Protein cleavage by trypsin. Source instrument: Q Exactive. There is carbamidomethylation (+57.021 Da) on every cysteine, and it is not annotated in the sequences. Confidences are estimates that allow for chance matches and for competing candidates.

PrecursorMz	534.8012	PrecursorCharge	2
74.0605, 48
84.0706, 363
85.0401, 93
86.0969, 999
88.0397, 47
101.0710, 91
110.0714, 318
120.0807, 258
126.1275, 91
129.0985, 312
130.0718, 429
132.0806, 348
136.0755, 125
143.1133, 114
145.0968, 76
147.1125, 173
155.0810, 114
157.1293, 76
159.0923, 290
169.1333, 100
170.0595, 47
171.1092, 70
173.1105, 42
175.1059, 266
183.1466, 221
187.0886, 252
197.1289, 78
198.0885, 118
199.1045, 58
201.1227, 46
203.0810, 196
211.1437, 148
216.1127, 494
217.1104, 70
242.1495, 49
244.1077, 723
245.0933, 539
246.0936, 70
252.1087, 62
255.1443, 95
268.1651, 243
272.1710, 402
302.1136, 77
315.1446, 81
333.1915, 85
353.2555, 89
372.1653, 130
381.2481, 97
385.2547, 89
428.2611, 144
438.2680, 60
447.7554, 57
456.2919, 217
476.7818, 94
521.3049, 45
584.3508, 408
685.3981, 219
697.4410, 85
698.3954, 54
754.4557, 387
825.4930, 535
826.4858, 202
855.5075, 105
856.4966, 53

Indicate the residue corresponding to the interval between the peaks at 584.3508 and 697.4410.
A residue mass of 113.0841, that of leucine or isoleucine (L/I), matches the observed gap of 113.0902.

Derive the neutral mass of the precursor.
M = (m/z − 1.00728) × 2 = 1067.588 Da.

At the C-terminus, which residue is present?
Arginine (R)

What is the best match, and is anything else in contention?
GWAGIQAIPR (99%)

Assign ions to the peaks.
immonium L/I	86.0969
b2+	244.1077
y8+	825.4930
a2+	216.1127
y5+	584.3508
y2+	272.1710
y7+	754.4557
immonium W	159.0923
y4+	456.2919
internal IP	211.1437
b4+	372.1653
y2-NH3+	255.1443
immonium Q	101.0710
y3+	385.2547
y6+	697.4410
b3+	315.1446
internal IQ	242.1495

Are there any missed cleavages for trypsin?
Zero missed sites.

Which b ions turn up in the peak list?
b2, b3 and b4.

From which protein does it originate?
(wild Malaysian banana) hypothetical protein (GSMUA_318710.1, A0A8D7FF70, Musa acuminata), residues 356 to 365 (shared; other genes: 1).

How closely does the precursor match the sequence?
The error is +0.2 ppm relative to the theoretical m/z of 534.8011.